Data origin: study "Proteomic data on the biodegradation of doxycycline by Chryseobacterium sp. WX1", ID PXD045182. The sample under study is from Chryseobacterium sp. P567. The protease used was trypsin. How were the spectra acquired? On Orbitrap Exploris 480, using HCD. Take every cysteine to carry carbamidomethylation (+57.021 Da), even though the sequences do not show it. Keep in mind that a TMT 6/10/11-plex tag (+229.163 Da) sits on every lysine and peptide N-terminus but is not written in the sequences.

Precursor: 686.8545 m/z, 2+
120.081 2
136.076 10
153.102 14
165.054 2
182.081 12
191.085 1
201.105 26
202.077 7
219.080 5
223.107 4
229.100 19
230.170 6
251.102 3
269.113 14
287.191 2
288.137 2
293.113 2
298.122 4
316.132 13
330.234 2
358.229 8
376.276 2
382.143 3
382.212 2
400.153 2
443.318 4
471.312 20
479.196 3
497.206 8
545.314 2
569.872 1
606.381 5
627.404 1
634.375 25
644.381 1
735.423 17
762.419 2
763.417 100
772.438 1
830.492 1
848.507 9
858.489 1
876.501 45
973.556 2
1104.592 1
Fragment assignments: y1+ +Y (182.081) | y2+ +S (269.113) | y3+ +M (400.153) | y4+ +P (497.206) | b1+ +G (287.191) | b2+ +A (358.229) | b3+ +L (471.312) | b4+ +Y (634.375) | b5+ +E (763.417) | b6+ +L (876.501) | b7+ +P (973.556) | b8+ +M (1104.592) | y2-H2O+ (251.102) | y3-H2O+ (382.143) | y4-H2O+ (479.196) | b6-H2O+ (858.489) | a2+ (330.234) | a3+ (443.318) | a4+ (606.381) | a5+ (735.423) | a6+ (848.507) | internal MS-CO (191.085) | internal PM-CO (201.105) | internal MS (219.080) | internal PM (229.100) | internal YE (293.113) | internal PMS-H2O (298.122) | internal PMS (316.132) | imm Y (136.076) | intact tag (230.170)
Proposed peptide: GALYELPMSY (confident, 99%)
Modifications: only the fixed ones | Calculated monoisotopic mass: 1371.6947 Da | Cleavages seen: 9 of 9 | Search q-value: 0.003 | Protein: VWA domain-containing protein (EU348_11680, A0A411DND8) | Residues: 703-712 | Measured neutral mass: 1371.694 Da | Termini: one end was not made by the enzyme